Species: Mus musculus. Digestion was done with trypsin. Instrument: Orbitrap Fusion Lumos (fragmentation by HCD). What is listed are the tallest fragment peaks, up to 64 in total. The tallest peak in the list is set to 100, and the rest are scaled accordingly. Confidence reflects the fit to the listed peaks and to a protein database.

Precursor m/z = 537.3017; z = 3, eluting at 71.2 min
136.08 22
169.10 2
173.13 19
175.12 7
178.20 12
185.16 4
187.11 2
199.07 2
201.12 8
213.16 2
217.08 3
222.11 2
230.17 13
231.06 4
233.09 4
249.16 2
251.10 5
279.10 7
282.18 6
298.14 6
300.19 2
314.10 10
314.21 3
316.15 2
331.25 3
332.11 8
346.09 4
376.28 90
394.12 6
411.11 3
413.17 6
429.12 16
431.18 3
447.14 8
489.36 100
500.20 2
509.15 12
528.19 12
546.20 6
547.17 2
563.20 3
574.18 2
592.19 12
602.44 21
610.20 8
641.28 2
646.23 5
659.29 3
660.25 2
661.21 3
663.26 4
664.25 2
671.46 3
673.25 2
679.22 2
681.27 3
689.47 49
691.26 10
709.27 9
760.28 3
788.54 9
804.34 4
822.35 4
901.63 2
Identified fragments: 136.08 is imm. Y; 169.10 is VS-H2O internal; 173.13 is TV-CO internal; 185.16 is VL-CO internal; 187.11 is VS internal; 199.07 is DT-H2O internal; 201.12 is TV internal; 213.16 is VL internal; 217.08 is DT internal; 230.17 is cleaved tag; 231.06 is DD internal; 251.10 is a2; 279.10 is b2; 282.18 is LVS-H2O internal; 298.14 is DTV-H2O internal; 300.19 is LVS internal; 314.10 is DDT-H2O internal; 314.21 is TVL internal; 316.15 is DTV internal; 332.11 is DDT internal; 346.09 is DDD internal; 376.28 is y1; 394.12 is b3; 431.18 is DDTV internal; 447.14 is DDDT internal; 489.36 is y2; 509.15 is b4; 592.19 is b5-H2O; 602.44 is y3; 610.20 is b5; 671.46 is y4-H2O; 681.27 is a6; 689.47 is y4; 691.26 is b6-H2O; 709.27 is b6; 788.54 is y5; 804.34 is b7-H2O; 822.35 is b7; 901.63 is y6
Leading candidate: YDDDTVLVSLLK[TMT6plex], confident
PTMs: a TMT 6/10/11-plex tag on K12; Calculated monoisotopic mass: 1608.8813 Da; Cleavages seen: 10 of 11; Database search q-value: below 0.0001; Neutral mass: 1608.883 Da